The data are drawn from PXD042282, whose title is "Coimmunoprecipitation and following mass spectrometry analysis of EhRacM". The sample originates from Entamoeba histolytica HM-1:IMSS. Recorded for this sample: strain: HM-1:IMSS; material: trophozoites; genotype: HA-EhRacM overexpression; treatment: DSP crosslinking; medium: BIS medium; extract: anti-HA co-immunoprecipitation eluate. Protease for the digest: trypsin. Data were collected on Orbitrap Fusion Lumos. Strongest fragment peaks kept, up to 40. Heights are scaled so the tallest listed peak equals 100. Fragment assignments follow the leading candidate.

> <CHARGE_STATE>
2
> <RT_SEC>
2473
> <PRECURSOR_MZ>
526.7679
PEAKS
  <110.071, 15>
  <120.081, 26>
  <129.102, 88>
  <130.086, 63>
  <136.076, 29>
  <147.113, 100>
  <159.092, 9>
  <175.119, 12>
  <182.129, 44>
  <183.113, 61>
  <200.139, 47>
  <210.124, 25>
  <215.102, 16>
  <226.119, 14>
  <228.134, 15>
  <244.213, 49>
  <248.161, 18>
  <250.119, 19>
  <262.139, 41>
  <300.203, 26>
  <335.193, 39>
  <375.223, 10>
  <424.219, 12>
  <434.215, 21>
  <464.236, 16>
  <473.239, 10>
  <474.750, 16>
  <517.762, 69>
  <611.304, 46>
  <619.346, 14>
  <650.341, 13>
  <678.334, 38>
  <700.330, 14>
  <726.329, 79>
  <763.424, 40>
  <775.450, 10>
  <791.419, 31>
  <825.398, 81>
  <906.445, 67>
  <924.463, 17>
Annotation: {"147.11": "y1", "248.16": "y2", "335.19": "y3", "464.24": "y4", "611.30": "y5", "726.33": "y6", "825.40": "y7", "924.46": "y8", "228.13": "b2", "129.10": "y1-H2O", "130.09": "y1-NH3", "210.12": "b2-H2O", "424.22": "b4-H2O", "700.33": "b6-H2O", "200.14": "a2", "517.76": "precursor-H2O++", "215.10": "internal-VD", "120.08": "Imm-F"}
Leading candidate: QVVDFESTK - secure
PTMs: none
Molecular formula: C46H73N11O17
Precursor error: +2.5 ppm
Bond coverage: 8 of 8
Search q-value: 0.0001
From protein: Diaphanous protein, putative (EHI_125300, C4M622)
Position in protein: 379-387
Protein's organism: Entamoeba histolytica
Observed mass: 1051.521 Da
Looks chimeric with: NYRPFLDK (2+), giving y2 262.14, y3 375.22, b3 434.22, y5 619.35, b5 678.33, y6 775.45, b6 791.42, b7 906.45